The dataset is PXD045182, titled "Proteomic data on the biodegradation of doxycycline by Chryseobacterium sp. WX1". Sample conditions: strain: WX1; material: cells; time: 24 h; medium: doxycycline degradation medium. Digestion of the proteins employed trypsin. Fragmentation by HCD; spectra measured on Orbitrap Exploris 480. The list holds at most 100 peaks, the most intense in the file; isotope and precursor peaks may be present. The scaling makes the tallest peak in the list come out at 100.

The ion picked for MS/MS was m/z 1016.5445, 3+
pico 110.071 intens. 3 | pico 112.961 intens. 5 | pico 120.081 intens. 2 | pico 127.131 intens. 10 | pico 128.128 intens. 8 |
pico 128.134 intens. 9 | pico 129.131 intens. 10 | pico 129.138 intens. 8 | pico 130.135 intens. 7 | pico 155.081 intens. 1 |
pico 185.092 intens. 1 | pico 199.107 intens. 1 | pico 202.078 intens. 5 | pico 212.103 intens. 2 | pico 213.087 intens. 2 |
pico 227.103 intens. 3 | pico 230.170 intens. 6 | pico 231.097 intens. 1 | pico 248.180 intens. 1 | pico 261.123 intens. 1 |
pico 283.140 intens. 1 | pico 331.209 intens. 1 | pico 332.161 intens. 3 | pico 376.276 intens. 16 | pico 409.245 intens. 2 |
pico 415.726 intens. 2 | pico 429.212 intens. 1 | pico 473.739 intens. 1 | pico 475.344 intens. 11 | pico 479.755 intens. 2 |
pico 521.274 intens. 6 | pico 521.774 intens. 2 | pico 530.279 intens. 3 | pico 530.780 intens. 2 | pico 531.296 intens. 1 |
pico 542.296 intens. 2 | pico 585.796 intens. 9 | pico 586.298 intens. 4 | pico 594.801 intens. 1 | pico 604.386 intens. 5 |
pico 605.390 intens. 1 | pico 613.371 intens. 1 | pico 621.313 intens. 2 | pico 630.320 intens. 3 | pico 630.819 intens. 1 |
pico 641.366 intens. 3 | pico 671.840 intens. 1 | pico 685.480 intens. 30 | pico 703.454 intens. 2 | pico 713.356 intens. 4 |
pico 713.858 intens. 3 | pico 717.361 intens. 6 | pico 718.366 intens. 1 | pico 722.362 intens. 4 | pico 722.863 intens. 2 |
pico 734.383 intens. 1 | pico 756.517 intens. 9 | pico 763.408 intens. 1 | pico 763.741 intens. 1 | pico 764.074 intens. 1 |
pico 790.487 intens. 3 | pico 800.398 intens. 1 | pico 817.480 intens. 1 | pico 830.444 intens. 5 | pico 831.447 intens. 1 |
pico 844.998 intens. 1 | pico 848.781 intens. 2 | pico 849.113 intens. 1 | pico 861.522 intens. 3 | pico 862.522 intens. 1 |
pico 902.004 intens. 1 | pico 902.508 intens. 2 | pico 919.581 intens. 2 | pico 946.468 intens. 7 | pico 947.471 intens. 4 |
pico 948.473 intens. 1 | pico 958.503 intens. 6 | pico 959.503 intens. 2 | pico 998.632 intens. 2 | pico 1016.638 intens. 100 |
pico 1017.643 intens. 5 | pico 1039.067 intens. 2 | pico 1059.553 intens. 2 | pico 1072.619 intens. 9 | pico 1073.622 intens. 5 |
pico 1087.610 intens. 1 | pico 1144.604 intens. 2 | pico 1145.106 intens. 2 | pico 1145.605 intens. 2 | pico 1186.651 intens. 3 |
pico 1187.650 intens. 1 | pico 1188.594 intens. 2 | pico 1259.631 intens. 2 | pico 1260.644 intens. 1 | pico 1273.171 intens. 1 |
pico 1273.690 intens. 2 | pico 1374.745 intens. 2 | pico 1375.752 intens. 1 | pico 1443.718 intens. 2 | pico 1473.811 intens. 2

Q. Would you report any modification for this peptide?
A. Yes, namely a TMT 6/10/11-plex tag on the N-terminus, deamidation on Q9 and a TMT 6/10/11-plex tag on K25.

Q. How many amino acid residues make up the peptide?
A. 25 residues.

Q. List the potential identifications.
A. (tmt)-VSDADLQTQ(deam)ATTIVTSNPNASVEVK(tmt), secure, 99%

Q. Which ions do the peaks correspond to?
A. y1 = 376.276, y2 = 475.344, reporter ion = 127.131, reporter ion = 129.131, reporter ion = 128.134, y8 = 1072.619, reporter ion = 129.138, reporter ion = 128.128, reporter ion = 130.135, whole tag = 230.170, b5 = 717.361, b7 = 958.503, b6 = 830.444, y3 = 604.386, y8 isotope = 1073.622, y5 = 790.487, y6 = 861.522, y9 = 1186.651, y11 = 1374.745, b9 = 1188.594, y4 = 703.454, b7 isotope = 959.503, b10 = 1259.631, y10 = 1273.690, b8 = 1059.553, b12-H2O = 1443.718, y12 = 1473.811, b6 isotope = 831.447, y9 isotope = 1187.650, b3 = 531.296, b5 isotope = 718.366, y3 isotope = 605.390, b10 isotope = 1260.644, y6 isotope = 862.522, y11 isotope = 1375.752, int PNA = 283.140